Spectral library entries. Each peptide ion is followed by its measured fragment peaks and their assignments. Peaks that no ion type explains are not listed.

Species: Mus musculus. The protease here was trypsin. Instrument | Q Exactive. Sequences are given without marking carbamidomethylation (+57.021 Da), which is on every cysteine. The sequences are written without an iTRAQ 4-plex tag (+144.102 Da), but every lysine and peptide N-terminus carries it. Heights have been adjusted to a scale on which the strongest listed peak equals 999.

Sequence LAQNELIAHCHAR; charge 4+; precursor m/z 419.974
102.06; I=184 "immonium E"
110.07; I=904 "immonium H"
112.09; I=106 "immonium R-NH3"
145.11; I=830 "whole tag"
158.09; I=237 "y1-NH3"
175.12; I=999 "y1"
230.20; I=112 "a1"
246.16; I=174 "y2"
258.19; I=261 "b1"
329.23; I=262 "b2"
340.66; I=605 "y5++"
369.13; I=162 "int AHC"
376.17; I=300 "y6++"
383.21; I=334 "y3"
432.72; I=91 "y7++"
457.29; I=344 "b3"
526.22; I=144 "y4-NH3"
543.25; I=960 "y4"
571.33; I=262 "b4"
680.30; I=286 "y5"
683.35; I=117 "b5-NH3"
751.34; I=389 "y6"
Confidence: 0.99

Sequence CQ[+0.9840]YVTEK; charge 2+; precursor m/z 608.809
136.08; I=87 "immonium Y"
145.11; I=310 "whole tag"
201.12; I=34 "int VT"
235.14; I=44 "int YV-CO"
263.14; I=35 "int YV"
291.21; I=999 "y1"
402.25; I=203 "y2-H2O"
406.19; I=114 "a2"
420.26; I=397 "y2"
434.18; I=393 "b2"
503.30; I=77 "y3-H2O"
521.30; I=874 "y3"
569.25; I=341 "a3"
597.25; I=479 "b3"
600.30; I=42 "p-NH3++"
602.36; I=53 "y4-H2O"
620.37; I=399 "y4"
668.32; I=66 "a4"
696.32; I=146 "b4"
765.42; I=25 "y5-H2O"
779.35; I=67 "b5-H2O"
783.44; I=269 "y5"
894.47; I=115 "y6-H2O"
Confidence: 0.99

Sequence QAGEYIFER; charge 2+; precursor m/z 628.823
101.07; I=108 "immonium Q"
112.09; I=69 "immonium R-NH3"
120.08; I=210 "immonium F"
136.08; I=234 "immonium Y"
145.11; I=750 "whole tag"
158.09; I=165 "y1-NH3"
175.12; I=999 "y1"
245.17; I=130 "a1"
258.11; I=77 "int AGE"
273.17; I=255 "b1"
287.13; I=93 "y2-NH3"
304.16; I=66 "y2"
350.13; I=77 "int GEY"
421.17; I=75 "int AGEY"
434.20; I=157 "y3-NH3"
451.23; I=83 "y3"
530.27; I=244 "b4"
564.31; I=90 "y4"
620.31; I=341 "p-NH3++"
665.34; I=66 "a5"
693.33; I=389 "b5"
727.38; I=294 "y5"
806.42; I=144 "b6"
913.44; I=308 "y7"
984.48; I=743 "y8"
Confidence: 0.99

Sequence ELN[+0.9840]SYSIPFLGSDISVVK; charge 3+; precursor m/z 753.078
120.08; I=187 "immonium F"
136.08; I=152 "immonium Y"
145.11; I=141 "whole tag"
171.11; I=46 "int LG"
201.12; I=58 "int SI"
217.13; I=540 "int PF-CO"
245.13; I=450 "int PF"
246.16; I=59 "a1"
274.15; I=147 "b1"
291.21; I=660 "y1"
358.21; I=110 "int IPF"
373.17; I=81 "int LGSD"
387.24; I=111 "b2"
390.28; I=574 "y2"
484.25; I=35 "b3-H2O"
489.35; I=175 "y3"
502.26; I=507 "b3"
571.28; I=158 "b4-H2O"
576.38; I=505 "y4"
589.29; I=309 "b4"
617.29; I=91 "int PFLGSD"
689.47; I=193 "y5"
734.35; I=195 "b5-H2O"
804.50; I=94 "y6"
811.40; I=60 "a6"
821.38; I=999 "b6-H2O"
839.39; I=393 "b6"
891.53; I=104 "y7"
924.48; I=46 "a7"
930.54; I=50 "y8-H2O"
934.46; I=395 "b7-H2O"
948.55; I=352 "y8"
952.48; I=128 "b7"
1061.63; I=124 "y9"
1208.70; I=39 "y10"
1305.76; I=52 "y11"
Confidence: 0.99